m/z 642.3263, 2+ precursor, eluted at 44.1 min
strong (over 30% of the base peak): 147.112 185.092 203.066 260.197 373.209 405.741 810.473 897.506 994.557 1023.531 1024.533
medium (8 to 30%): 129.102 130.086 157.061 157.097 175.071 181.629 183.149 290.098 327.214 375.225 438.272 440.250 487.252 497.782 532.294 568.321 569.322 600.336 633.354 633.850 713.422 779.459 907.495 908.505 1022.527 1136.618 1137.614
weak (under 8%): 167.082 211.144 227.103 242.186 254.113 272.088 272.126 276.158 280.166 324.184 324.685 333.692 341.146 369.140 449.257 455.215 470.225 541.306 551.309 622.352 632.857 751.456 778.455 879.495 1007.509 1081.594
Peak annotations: 147.112 [y1+ +K], 276.158 [y2+ +E], 373.209 [y3+ +P], 487.252 [y4+ +N], 600.336 [y5+ +L], 713.422 [y6+ +I], 810.473 [y7+ +P], 405.741 [y7++], 897.506 [y8+ +S], 449.257 [y8++], 994.557 [y9+ +P], 497.782 [y9++], 1081.594 [y10+ +S], 541.306 [y10++], 203.066 [b2+ +SD], 290.098 [b3+ +S], 129.102 [y1-H2O+], 130.086 [y1-NH3+], 470.225 [y4-NH3+], 879.495 [y8-H2O+], 440.250 [y8-H2O++], 532.294 [y10-H2O++], 272.088 [b3-H2O+], 369.140 [b4-H2O+], 175.071 [a2+], 157.097 [int(SP-CO)], 167.082 [int(SP-H2O)], 183.149 [int(PI-CO)], 185.092 [int(SP)], 211.144 [int(PI)], 227.103 [int(PE)], 254.113 [int(SPS-H2O)], 272.126 [int(SPS)], 341.146 [int(NPE)], 438.272 [int(PILN)]
Best candidate: SDSPSPILNPEK
Estimated confidence: almost certain, 99%
Alternative assignments: -
PTMs: none | Formula: C55H90N14O21 | Error: -1.9 ppm | Explained intensity: 61% | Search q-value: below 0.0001 | Protein match: Protease Do-like 2, chloroplastic (DEGP2, O82261) | Protein positions: 51-62 | Protein's organism: Arabidopsis thaliana | Observed mass: 1282.638 Da
Likely interfering peptide: RVAPGSPLEDIK/2 at m/z 641.36, with 260.197 [y2+], 327.214 [b3+], 375.225 [y3+], 568.321 [b6+], 778.455 [b8+], 1022.527 [b10+]

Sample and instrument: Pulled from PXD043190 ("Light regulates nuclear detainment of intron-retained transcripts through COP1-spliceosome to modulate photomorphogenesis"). Taxonomy: Arabidopsis thaliana. Experimental condition: genotype: DCS2 overexpression (YFP tag); treatment: immunoprecipitation bait DCS2 (YFP tag). The enzyme used for digestion was trypsin. Precursors were fragmented using HCD; instrument: Orbitrap Fusion.